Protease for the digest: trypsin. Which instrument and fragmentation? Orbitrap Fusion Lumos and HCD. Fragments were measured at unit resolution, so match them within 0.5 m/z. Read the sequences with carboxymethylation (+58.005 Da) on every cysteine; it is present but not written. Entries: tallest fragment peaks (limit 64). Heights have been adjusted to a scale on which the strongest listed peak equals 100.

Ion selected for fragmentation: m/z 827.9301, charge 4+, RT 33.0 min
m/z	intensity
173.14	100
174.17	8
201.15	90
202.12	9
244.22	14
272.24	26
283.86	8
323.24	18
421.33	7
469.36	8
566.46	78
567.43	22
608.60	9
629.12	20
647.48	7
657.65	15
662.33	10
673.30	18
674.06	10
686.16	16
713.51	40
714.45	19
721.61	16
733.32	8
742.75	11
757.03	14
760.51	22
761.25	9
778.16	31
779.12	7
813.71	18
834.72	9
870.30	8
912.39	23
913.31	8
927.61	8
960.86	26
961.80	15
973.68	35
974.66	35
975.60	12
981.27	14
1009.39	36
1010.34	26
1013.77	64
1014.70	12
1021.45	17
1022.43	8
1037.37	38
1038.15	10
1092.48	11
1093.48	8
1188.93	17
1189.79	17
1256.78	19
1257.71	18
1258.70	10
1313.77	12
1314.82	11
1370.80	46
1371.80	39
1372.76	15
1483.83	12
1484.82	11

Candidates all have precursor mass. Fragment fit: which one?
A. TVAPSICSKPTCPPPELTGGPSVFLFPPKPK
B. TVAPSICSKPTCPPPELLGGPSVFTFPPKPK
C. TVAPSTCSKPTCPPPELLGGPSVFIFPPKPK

(C)
Matched fragment ions of the b and y series: 17 for A, 13 for B and 26 for C.

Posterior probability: 99%
Ion assignments:
244.22 → y2
469.36 → y4
566.46 → y5
283.86 → y5(2+)
713.51 → y6
973.68 → y8
1256.78 → y11
629.12 → y11(2+)
1313.77 → y12
657.65 → y12(2+)
1370.80 → y13
686.16 → y13(2+)
1483.83 → y14
742.75 → y14(2+)
912.39 → y17(2+)
608.60 → y17(3+)
960.86 → y18(2+)
1009.39 → y19(2+)
673.30 → y19(3+)
760.51 → y21(3+)
1188.93 → y22(2+)
981.27 → y27(3+)
201.15 → b2
272.24 → b3
173.14 → a2
567.43 → y5 M+1
714.45 → y6 M+1
1257.71 → y11 M+1
1314.82 → y12 M+1
1371.80 → y13 M+1
1484.82 → y14 M+1